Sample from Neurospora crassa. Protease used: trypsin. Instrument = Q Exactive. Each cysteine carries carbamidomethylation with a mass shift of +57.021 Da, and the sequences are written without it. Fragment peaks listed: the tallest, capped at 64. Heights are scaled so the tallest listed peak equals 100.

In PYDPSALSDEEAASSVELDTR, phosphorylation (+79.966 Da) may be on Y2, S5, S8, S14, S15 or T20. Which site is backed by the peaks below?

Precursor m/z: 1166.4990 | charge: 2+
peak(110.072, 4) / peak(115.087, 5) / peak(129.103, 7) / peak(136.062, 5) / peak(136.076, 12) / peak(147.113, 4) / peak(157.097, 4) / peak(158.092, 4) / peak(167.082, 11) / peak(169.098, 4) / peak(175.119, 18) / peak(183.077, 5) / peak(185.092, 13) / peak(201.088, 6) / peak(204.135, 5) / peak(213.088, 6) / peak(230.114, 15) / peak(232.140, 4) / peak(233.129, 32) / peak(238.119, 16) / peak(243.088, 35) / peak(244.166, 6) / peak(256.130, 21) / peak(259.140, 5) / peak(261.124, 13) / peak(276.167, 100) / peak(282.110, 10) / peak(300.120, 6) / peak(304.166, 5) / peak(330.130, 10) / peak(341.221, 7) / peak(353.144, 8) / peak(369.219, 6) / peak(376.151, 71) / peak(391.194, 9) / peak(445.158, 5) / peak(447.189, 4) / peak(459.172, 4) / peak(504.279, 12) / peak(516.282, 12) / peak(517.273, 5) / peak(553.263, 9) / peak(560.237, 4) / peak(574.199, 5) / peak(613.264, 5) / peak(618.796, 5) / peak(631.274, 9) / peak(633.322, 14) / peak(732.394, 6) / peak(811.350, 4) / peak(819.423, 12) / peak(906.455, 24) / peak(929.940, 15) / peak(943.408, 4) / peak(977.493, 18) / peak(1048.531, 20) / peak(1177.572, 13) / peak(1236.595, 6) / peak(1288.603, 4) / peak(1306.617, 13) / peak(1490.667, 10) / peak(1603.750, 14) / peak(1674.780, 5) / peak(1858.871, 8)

Compatible with b5 at 560.237 and b6 at 631.274: S8. Not compatible: S5. It is S8, and not Y2, that fits b2 at 261.124, b3 at 376.151 and b6 at 631.274. The fragment evidence, y8 at 906.455, y9 at 977.493 and y10 at 1048.531, agrees with S8 but not with S14. Site = S8; peptide = PYDPSALS(ph)DEEAASSVELDTR.

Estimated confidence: 0.99
Fragment assignments:
136.076  imm(Y)
157.097  internal-PS-CO
158.092  y1-NH3
167.082  internal-PS-H2O
175.119  y1
183.077  internal-EA-H2O
185.092  internal-PS
201.088  internal-EA
213.088  internal-DP
230.114  internal-AAS
233.129  a2
238.119  internal-PSA-H2O
256.130  internal-PSA
259.140  y2-NH3
261.124  b2
276.167  y2
282.110  internal-DPS-H2O
300.120  internal-DPS
330.130  internal-EEA
376.151  b3
391.194  y3
445.158  internal-DEEA
504.279  y4
560.237  b5
613.264  b6-H2O
631.274  b6
633.322  y5
732.394  y6
819.423  y7
906.455  y8
929.940  y18-H3PO4++
977.493  y9
1048.531  y10
1177.572  y11
1288.603  y12-H2O
1306.617  y12
1490.667  y14-H3PO4
1603.750  y15-H3PO4
1674.780  y16-H3PO4
1858.871  y18-H3PO4